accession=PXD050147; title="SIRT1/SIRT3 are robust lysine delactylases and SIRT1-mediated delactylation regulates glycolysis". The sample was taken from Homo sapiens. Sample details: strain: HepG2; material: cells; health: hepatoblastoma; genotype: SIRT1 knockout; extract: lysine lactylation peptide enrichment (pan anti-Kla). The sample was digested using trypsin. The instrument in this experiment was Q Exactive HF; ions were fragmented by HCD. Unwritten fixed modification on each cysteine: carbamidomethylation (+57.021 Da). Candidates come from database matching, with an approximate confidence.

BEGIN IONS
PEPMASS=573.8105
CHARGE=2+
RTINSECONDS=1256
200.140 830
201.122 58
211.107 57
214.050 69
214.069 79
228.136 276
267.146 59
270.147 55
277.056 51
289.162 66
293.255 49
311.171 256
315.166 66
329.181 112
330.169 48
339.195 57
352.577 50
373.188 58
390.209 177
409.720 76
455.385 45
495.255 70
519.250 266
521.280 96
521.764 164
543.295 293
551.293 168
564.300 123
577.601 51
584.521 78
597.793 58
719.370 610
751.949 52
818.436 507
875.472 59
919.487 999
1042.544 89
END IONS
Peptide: NLTVK(+72.02)ETNR
How sure: likely, 75%
Labelled peaks: 200.140 (a2), 201.122 (internal TV), 211.107 (b2-NH3), 228.136 (b2), 289.162 (y2), 311.171 (b3-H2O), 329.181 (b3), 373.188 (y3-NH3), 390.209 (y3), 409.720 (y6 2+), 519.250 (y4), 719.370 (y5), 818.436 (y6), 919.487 (y7)